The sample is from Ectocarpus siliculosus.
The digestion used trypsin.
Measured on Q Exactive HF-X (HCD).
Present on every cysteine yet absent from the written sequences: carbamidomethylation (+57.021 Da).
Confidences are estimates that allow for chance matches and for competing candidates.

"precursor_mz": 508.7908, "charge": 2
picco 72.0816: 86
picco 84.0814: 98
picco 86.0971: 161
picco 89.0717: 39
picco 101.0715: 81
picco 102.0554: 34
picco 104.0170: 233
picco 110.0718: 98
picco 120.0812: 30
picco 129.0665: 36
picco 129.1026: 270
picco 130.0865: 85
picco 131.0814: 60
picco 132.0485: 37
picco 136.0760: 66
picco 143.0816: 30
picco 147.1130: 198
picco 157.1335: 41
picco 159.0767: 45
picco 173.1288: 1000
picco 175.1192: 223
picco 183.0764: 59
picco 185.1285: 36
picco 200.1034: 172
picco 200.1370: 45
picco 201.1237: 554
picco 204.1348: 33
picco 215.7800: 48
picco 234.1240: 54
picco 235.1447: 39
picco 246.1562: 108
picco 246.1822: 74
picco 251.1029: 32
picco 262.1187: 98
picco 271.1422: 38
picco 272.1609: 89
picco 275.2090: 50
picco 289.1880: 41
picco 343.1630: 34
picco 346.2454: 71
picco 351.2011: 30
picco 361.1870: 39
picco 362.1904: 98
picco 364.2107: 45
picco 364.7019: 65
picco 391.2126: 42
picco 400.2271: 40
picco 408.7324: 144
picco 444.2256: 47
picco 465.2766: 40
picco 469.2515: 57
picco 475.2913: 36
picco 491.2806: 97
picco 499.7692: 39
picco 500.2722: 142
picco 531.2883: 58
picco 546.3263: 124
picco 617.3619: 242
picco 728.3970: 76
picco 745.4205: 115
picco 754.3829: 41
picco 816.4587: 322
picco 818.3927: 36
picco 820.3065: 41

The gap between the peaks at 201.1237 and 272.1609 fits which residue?
Spacing 71.0372 -> alanine (A), residue mass 71.0371.

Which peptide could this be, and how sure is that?
SLAQAAEAKK
Estimated confidence: firm

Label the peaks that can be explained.
84.0814,Imm-K-NH3
86.0971,Imm-L/I
101.0715,Imm-Q
102.0554,Imm-E
129.1026,y1-H2O
130.0865,y1-NH3
143.0816,AA internal
147.1130,y1
157.1335,LA-CO internal
173.1288,a2
185.1285,LA internal
200.1034,AQ internal
201.1237,b2
271.1422,AQA internal
272.1609,b3
275.2090,y2
343.1630,AAEA internal
346.2454,y3
364.2107,y7-H2O++
364.7019,y7-NH3++
408.7324,y8++
465.2766,y9++
475.2913,y4
546.3263,y5
617.3619,y6
728.3970,y7-NH3
745.4205,y7
816.4587,y8

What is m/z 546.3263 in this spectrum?
The ion at m/z 546.3263 is y5, corresponding to the last 5 residues (AEAKK), charge 1+.

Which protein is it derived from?
ZNF598/HEL2 PAH domain-containing protein (Esi_0638_0005, D7G5E7), residues 76 to 85.

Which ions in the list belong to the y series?
y1, y2, y3, y4, y5, y6, y7, y8 and y9.

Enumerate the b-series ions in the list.
b2 and b3.